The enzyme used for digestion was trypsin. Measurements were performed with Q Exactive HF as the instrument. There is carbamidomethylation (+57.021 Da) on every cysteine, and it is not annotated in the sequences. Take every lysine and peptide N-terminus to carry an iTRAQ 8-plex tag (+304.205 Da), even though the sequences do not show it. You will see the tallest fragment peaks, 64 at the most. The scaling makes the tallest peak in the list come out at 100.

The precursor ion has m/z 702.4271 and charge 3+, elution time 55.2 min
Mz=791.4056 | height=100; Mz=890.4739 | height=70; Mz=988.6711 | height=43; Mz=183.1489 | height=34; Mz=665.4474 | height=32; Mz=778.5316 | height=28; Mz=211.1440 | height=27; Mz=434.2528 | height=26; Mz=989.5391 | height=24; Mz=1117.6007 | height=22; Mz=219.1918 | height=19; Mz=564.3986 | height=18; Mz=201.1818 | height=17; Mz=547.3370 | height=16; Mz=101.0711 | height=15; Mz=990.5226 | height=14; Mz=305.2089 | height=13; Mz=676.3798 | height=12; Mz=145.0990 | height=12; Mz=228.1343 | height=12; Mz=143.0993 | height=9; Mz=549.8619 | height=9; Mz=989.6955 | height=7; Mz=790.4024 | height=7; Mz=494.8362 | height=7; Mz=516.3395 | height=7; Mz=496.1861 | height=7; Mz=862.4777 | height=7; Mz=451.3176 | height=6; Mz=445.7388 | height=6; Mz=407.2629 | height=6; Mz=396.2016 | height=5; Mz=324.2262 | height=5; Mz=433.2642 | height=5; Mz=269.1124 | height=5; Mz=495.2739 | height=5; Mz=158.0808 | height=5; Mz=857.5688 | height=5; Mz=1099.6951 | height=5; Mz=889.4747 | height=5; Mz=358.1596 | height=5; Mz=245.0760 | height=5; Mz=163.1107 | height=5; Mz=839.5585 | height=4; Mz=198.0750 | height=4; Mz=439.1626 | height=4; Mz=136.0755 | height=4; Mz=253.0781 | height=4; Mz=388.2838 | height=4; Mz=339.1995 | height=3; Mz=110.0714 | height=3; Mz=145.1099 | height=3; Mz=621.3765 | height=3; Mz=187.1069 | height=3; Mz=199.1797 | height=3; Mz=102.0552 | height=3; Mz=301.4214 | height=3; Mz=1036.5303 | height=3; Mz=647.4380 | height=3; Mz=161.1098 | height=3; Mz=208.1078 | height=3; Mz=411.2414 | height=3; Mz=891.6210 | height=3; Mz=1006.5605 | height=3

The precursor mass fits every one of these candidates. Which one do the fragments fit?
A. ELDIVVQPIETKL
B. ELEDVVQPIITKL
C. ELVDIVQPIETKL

Answer: B, ELEDVVQPIITKL.

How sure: firm
Peaks accounted for:
101.0711,imm. Q
102.0552,imm. E
183.1489,internal PI-CO
211.1440,internal PI
228.1343,internal VQ
245.0760,internal ED
305.2089,intact tag
324.2262,y3-H2O++
339.1995,internal QPI
358.1596,internal LED
434.2528,b1+
494.8362,y6++
547.3370,b2+
549.8619,y7-H2O++
564.3986,y2+
647.4380,y3-H2O+
665.4474,y3+
676.3798,b3+
778.5316,y4+
791.4056,b4+
857.5688,internal PIITK
862.4777,a5+
890.4739,b5+
891.6210,y5+
988.6711,y6+
989.5391,b6+
1099.6951,y7-NH3+
1117.6007,b7+